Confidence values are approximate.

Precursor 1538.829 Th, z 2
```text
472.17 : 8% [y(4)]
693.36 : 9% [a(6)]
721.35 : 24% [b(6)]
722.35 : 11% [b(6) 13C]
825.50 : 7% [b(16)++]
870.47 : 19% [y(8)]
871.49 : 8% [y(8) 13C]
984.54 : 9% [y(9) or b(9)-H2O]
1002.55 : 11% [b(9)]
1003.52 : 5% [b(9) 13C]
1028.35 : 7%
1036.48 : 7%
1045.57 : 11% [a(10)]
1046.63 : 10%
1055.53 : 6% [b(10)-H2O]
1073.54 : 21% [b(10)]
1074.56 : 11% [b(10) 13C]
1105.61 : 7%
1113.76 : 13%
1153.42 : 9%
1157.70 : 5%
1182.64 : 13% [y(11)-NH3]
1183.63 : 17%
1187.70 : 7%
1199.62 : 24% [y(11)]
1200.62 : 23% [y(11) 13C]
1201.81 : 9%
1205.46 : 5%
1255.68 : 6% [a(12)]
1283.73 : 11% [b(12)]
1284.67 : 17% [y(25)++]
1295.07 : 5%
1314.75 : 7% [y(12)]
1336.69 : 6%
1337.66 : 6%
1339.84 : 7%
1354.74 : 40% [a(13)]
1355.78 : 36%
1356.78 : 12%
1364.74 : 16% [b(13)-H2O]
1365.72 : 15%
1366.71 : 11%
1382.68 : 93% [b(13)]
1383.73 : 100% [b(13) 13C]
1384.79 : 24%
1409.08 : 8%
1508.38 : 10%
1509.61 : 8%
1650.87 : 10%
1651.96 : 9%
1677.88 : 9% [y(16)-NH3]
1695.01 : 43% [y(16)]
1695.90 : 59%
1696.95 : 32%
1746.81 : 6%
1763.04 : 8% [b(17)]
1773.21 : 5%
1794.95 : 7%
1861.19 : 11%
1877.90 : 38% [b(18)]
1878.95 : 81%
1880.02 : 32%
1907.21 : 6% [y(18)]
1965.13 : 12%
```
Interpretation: RPQQPNPPSAPLVPGLLDQSNPLSTPMPK
Reliability: 90%
PTMs: none | Explained intensity: 55% | Bonds covered: 12 of 28 | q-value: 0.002 | From protein: General transcription factor 3C polypeptide 2 (GTF3C2, Q8WUA4) | Residues: 113-141 | Protein's organism: Homo sapiens

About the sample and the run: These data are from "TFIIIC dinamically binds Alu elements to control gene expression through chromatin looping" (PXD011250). Taxonomy: Homo sapiens. Experimental condition: extract: chromatin immunoprecipitation, on-bead tryptic digest. Digestion enzyme: trypsin. The mass spectrometer used was LTQ Orbitrap Velos, with CID as the fragmentation method. Expect fragment mass errors of up to 0.5 m/z.